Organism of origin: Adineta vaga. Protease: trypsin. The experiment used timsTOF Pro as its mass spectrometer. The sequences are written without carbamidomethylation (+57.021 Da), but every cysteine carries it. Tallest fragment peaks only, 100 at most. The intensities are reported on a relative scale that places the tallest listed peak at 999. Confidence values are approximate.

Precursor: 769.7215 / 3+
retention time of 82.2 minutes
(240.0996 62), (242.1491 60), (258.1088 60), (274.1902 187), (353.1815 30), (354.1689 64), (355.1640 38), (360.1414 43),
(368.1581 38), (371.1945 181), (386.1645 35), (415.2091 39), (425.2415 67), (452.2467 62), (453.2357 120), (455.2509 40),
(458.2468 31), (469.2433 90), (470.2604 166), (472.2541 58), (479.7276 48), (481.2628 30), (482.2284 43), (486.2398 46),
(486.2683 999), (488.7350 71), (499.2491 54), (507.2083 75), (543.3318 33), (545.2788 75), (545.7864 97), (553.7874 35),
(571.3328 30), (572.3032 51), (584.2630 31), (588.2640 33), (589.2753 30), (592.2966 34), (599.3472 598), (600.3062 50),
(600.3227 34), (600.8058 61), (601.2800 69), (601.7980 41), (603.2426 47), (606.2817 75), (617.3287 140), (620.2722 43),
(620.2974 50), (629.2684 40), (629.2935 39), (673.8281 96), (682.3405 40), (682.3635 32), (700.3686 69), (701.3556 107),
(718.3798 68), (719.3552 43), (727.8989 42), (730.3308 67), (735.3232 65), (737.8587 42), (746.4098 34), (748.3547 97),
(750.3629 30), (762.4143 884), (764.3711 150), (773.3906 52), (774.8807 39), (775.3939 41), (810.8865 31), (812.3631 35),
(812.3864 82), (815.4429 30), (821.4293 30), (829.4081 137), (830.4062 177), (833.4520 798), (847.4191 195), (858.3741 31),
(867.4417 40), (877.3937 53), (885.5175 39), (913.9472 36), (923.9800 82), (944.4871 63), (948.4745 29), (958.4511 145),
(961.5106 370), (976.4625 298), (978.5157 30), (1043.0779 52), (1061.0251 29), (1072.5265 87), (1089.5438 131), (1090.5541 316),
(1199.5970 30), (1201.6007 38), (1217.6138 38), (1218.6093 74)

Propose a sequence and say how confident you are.
* QIEVFTEELQEQAYIPDVR 99%

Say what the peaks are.
y2	274.1902
y4	486.2683
y5	599.3472
y6	762.4143
y7	833.4520
y8	961.5106
y8^2+	481.2628
y9	1090.5541
y9^2+	545.7864
y10	1218.6093
b2	242.1491
b3	371.1945
b4	470.2604
b5	617.3287
b6	718.3798
b7	847.4191
b8	976.4625
b9	1089.5438
b10	1217.6138
y4-17	469.2433
y7-18	815.4429
y8-17	944.4871
y8-18^2+	472.2541
y10-17	1201.6007
y10-18^2+	600.8058
b3-18	353.1815
b3-17	354.1689
b4-18	452.2467
b4-17	453.2357
b5-17	600.3062
b6-18	700.3686
b6-17	701.3556
b7-18	829.4081
b8-18	958.4511
b9-17	1072.5265
b10-18	1199.5970
int. QE-18	240.0996
int. QE	258.1088
int. TEE	360.1414
int. QEQ-18	368.1581
int. QEQ	386.1645
int. IPDV	425.2415
int. LQEQ	499.2491
int. FTEE	507.2083